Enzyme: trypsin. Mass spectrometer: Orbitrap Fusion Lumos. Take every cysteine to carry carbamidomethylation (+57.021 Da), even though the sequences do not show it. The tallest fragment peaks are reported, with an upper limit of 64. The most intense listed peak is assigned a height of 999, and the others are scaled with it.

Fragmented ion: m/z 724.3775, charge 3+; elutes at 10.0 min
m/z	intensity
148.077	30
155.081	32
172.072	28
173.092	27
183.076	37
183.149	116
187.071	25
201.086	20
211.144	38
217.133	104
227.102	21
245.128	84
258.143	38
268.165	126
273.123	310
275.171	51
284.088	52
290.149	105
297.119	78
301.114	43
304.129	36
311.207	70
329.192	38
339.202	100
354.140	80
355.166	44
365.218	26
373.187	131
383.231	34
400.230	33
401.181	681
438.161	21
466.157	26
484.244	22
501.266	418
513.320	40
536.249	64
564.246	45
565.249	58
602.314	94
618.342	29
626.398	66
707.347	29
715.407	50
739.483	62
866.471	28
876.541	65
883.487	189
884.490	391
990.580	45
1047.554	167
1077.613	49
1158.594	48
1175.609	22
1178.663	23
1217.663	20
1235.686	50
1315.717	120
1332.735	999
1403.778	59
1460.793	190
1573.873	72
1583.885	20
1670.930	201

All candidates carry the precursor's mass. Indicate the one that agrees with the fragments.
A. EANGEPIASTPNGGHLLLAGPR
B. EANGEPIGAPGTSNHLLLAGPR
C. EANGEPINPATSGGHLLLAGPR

EANGEPIGAPGTSNHLLLAGPR, choice B. Matched ions (b and y): 11 for A, 16 for B and 13 for C.

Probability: 99%
Marked peaks: y3 (329.192) | y4 (400.230) | y6 (626.398) | y7 (739.483) | y8 (876.541) | y9 (990.580) | y10 (1077.613) | y11 (1178.663) | y12 (1235.686) | y12 2+ (618.342) | y13 (1332.735) | y14 (1403.778) | y15 (1460.793) | y16 (1573.873) | y17 (1670.930) | b2 (201.086) | y12-H2O (1217.663) | y13-NH3 (1315.717) | b2-H2O (183.076) | b3-H2O (297.119) | b4-H2O (354.140) | a2 (173.092) | internal PIG (268.165) | internal NGE (301.114) | internal PIGA (339.202)